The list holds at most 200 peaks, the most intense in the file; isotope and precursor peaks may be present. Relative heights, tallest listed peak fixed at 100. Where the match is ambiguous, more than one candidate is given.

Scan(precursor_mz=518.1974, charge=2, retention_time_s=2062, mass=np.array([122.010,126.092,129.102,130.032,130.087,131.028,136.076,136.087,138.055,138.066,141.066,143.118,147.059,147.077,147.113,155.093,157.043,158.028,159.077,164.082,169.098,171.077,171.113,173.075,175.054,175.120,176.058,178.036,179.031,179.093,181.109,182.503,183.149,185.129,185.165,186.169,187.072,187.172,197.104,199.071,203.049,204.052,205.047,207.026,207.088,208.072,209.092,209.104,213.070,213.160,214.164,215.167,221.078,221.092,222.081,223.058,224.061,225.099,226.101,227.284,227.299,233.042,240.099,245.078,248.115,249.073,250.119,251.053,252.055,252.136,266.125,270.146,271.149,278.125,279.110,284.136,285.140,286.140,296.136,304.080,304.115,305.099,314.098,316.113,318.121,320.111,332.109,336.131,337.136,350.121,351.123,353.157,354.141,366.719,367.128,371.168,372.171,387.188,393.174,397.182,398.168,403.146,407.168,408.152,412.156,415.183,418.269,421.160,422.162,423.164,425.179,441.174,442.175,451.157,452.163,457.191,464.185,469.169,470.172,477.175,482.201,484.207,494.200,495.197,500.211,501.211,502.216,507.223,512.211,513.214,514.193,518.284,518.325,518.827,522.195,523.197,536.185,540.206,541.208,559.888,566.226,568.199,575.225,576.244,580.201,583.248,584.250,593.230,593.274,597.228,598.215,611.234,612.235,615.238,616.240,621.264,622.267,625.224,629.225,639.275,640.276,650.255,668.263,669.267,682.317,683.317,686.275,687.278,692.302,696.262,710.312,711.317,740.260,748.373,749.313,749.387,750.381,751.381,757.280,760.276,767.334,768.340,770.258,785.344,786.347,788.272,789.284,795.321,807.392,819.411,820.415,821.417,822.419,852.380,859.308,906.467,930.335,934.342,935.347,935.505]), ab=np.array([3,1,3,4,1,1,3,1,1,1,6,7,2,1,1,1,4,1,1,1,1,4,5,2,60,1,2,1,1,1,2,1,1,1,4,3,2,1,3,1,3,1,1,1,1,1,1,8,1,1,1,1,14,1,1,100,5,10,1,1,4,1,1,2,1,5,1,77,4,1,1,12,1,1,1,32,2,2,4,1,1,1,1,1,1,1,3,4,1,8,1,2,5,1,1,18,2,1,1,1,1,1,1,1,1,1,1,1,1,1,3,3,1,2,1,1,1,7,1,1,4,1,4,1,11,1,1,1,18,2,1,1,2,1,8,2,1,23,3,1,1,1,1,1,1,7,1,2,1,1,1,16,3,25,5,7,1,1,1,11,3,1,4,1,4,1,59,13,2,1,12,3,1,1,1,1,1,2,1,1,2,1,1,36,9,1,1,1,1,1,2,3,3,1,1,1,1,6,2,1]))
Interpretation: TC[Methylthio]VADESHAG
Conf.: secure, 99%
PTMs: methylthio (MMTS) blocking on C2
Monoisotopic mass: 1034.3797 Da
Precursor mass error: +0.5 ppm
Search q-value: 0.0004
Protein match: Albumin (ALB, P02769)
Organism: Bos taurus
Precursor neutral mass: 1034.380 Da
Peptide ends: one end was not made by the enzyme
Peak annotations:
m/z 223.058: a2+
m/z 251.053: b2+
m/z 686.275: y7+
m/z 785.344: y8+
m/z 284.136: y3+
m/z 615.238: y6+
m/z 371.168: y4+
m/z 221.078: int C[Methylthio]V-CO
m/z 687.278: y7+ M+1
m/z 500.211: y5+
m/z 225.099: int SH
m/z 786.347: y8+ M+1
m/z 350.121: b3+
m/z 209.104: int HA
m/z 469.169: int DESH
m/z 143.118: int VA-CO
m/z 934.342: y9+
m/z 249.073: int C[Methylthio]V
m/z 171.113: int VA
m/z 616.240: y6+ M+1
m/z 224.061: a2+ M+1
m/z 354.141: int ESH
m/z 482.201: y5-H2O+
m/z 296.136: int SHA
m/z 668.263: y7-H2O+
m/z 252.055: b2+ M+1
m/z 336.131: int ESH-H2O
m/z 425.179: int ESHA
m/z 197.104: int SH-CO
m/z 332.109: b3-H2O+
m/z 767.334: y8-H2O+
m/z 935.347: y9+ M+1
m/z 181.109: int HA-CO
m/z 285.140: y3+ M+1
m/z 353.157: y4-H2O+
m/z 245.078: int DE
m/z 187.072: int AD
m/z 286.140: int VAD
m/z 372.171: y4+ M+1
m/z 597.228: y6-H2O+
m/z 207.088: int SH-H2O
m/z 147.077: y2+
m/z 393.174: y8++
m/z 351.123: b3+ M+1
m/z 501.211: y5+ M+1
m/z 320.111: int C[Methylthio]VA
m/z 421.160: b4+
m/z 669.267: y7-H2O+ M+1
m/z 470.172: int DESH M+1
m/z 233.042: b2-H2O+
m/z 403.146: b4-H2O+
m/z 316.113: int ADE
m/z 278.125: int SHA-H2O
m/z 415.183: int VADE
m/z 266.125: y3-H2O+
m/z 422.162: b4+ M+1
m/z 159.077: int AD-CO
m/z 226.101: int SH M+1
m/z 222.081: int C[Methylthio]V-CO M+1
m/z 536.185: b5+
m/z 768.340: y8-H2O+ M+1
m/z 337.136: int ESH-H2O M+1

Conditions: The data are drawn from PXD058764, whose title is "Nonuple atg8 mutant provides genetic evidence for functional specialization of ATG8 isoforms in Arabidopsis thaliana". In terms of species, the sample is from Arabidopsis thaliana. Recorded for this sample: strain: Col-0; material: seedlings, 7-day-old; extract: streptavidin pull-down of biotinylated proteins, on-bead trypsin digest. The proteins had been digested by trypsin. Acquisition details: instrument Orbitrap Exploris 480, fragmentation HCD.